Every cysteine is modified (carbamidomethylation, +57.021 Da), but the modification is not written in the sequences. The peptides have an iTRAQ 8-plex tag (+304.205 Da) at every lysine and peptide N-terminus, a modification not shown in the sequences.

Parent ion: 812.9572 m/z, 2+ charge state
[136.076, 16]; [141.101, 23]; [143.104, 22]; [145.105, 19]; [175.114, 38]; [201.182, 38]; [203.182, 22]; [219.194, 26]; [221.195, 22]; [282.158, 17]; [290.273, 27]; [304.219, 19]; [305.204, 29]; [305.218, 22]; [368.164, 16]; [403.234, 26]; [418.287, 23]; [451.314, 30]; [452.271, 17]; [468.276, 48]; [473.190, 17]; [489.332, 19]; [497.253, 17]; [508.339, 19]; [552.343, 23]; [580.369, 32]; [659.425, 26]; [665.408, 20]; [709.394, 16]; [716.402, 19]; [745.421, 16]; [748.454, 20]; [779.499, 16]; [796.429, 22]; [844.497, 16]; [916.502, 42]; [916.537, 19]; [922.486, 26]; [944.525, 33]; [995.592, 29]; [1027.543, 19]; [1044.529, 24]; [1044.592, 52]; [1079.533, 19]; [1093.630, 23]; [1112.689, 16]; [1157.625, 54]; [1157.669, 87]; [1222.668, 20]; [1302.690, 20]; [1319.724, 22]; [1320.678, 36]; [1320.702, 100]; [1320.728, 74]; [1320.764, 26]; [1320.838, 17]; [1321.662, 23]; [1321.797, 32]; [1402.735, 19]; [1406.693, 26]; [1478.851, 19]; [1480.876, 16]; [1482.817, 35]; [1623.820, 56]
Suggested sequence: YLQSLLAEVER [very likely, 90%]
Molecular formula: C66[13C]7H121N18[15N]O22 | Theoretical neutral mass: 1623.9139 Da | Error: -8.6 ppm | Backbone bonds with an ion: 6 of 10 | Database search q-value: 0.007 | Protein's organism: Felis catus | Stretches of unproven order: S4-L5, L6-E8, E10-R11
Peak annotations:
136.076,Y immonium
305.218,cleaved tag
403.234,y3
468.276,b1
716.402,y6
916.502,y8
1027.543,y9-NH3
1044.592,y9
1157.669,y10
1321.797,b9

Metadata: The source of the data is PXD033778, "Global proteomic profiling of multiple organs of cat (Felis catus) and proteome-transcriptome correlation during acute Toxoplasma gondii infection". The sample material stems from Felis catus. The sample: time: 7 days post-infection. Digestion was done with trypsin. The peptides were measured on TripleTOF 5600.